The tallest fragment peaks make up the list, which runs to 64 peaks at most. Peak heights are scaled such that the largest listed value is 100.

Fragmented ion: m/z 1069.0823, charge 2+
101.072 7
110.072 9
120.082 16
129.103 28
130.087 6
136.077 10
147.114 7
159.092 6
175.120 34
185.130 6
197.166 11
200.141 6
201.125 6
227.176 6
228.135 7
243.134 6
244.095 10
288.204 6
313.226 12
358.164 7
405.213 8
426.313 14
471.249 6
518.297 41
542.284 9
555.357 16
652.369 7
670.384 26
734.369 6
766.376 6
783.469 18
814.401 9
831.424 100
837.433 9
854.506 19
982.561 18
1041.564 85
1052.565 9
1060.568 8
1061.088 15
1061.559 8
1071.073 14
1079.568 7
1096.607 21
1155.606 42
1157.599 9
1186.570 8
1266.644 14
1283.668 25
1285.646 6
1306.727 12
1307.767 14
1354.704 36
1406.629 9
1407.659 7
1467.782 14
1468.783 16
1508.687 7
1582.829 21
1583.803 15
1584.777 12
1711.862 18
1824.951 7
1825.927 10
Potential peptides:
* KALLEDLAQNPIPTDLTER: 99%
Modified residues: none
Calculated monoisotopic mass: 2136.1426 Da
Error: +3.5 ppm
Share of listed intensity explained: 71%
Backbone bonds with an ion: 14 of 18
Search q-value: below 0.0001
Protein match: Mitochondrial import receptor subunit TOM20 (TOM20, Q5AIA0)
Taxon: Candida albicans
What each peak is:
101.072 7 Q immonium
110.072 9 ?
120.082 16 ?
129.103 28 ?
130.087 6 ?
136.077 10 ?
147.114 7 ?
159.092 6 ?
175.120 34 y1
185.130 6 int(AL)
197.166 11 ?
200.141 6 b2
201.125 6 ?
227.176 6 int(LL)
228.135 7 ?
243.134 6 int(LE)
244.095 10 ?
288.204 6 ?
313.226 12 b3
358.164 7 int(LED)
405.213 8 y3
426.313 14 b4
471.249 6 int(LLED)
518.297 41 y4
542.284 9 ?
555.357 16 b5
652.369 7 b6-H2O
670.384 26 b6
734.369 6 y6
766.376 6 ?
783.469 18 b7
814.401 9 y7-NH3
831.424 100 y7
837.433 9 ?
854.506 19 b8
982.561 18 b9
1041.564 85 y9
1052.565 9 ?
1060.568 8 parent-NH3++
1061.088 15 ?
1061.559 8 ?
1071.073 14 ?
1079.568 7 b10-NH3
1096.607 21 b10
1155.606 42 y10
1157.599 9 ?
1186.570 8 ?
1266.644 14 y11-NH3
1283.668 25 y11
1285.646 6 ?
1306.727 12 b12
1307.767 14 ?
1354.704 36 y12
1406.629 9 ?
1407.659 7 ?
1467.782 14 y13
1468.783 16 y13 iso1
1508.687 7 ?
1582.829 21 y14
1583.803 15 ?
1584.777 12 ?
1711.862 18 y15
1824.951 7 y16
1825.927 10 ?

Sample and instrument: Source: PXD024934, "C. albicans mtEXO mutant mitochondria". The sample was sourced from Candida albicans. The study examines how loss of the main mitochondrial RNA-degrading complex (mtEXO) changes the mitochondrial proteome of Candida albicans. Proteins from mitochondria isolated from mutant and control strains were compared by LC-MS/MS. Sample conditions: material: isolated mitochondria; extract: FASP trypsin digest. Protease: trypsin. The instrument in this experiment was LTQ Orbitrap Elite; ions were fragmented by HCD.